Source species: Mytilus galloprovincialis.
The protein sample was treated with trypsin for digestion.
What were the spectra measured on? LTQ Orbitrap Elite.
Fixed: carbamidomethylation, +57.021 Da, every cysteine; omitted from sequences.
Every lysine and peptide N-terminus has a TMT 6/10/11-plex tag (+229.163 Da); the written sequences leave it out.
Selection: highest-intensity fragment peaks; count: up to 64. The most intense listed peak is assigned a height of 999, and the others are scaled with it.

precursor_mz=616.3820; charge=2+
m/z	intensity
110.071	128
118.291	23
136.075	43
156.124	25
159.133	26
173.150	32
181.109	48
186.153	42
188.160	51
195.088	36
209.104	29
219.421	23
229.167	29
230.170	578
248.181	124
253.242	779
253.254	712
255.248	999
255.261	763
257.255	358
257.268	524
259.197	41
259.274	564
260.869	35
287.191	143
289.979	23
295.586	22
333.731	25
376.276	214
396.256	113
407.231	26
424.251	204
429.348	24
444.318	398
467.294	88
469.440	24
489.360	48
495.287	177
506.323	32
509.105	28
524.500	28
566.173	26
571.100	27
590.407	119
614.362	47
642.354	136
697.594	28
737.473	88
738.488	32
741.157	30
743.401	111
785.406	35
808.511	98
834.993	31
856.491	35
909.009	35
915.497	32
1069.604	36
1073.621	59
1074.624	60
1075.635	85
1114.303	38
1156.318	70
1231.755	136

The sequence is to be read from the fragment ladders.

The precursor sits at m/z 616.3820 with charge 2+, so the neutral mass is 1230.749 Da.

y series | from C-terminus | start H2O + H+ (19.018):
y1 376.276: +357.258 = K(+229.16)
y2 489.360: +113.084 = L/I
y3 590.407: +101.047 = T
y4 737.473: +147.066 = F
y5 808.511: +71.038 = A
From the end of the y ladder to the whole peptide (MH+): 423.25 = a gap that may be G + H, after taking off the terminal +229.16 (this step gives no order)

The b-ion series, read from the N-terminus, with a start of 1.007 (one proton):
b1 287.191: +286.184 = G with the terminal +229.16
b2 424.251: +137.060 = H
b3 495.287: +71.036 = A
b4 642.354: +147.067 = F
b5 743.401: +101.047 = T
b6 856.491: +113.090 = L/I
Difference between MH+ less water and the last b ion: 357.26 = K(+229.16)

With a calculated mass of 1230.749 Da, GHAFTLK is the matched peptide. The ladders do not distinguish L from I.

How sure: 0.99
Assigned peaks: 110.07: H immonium, 230.17: tag ion, 259.20: a1, 287.19: b1, 376.28: y1, 396.26: a2, 424.25: b2, 467.29: a3, 489.36: y2, 495.29: b3, 590.41: y3, 614.36: a4, 642.35: b4, 737.47: y4, 743.40: b5, 808.51: y5, 856.49: b6, 1231.76: p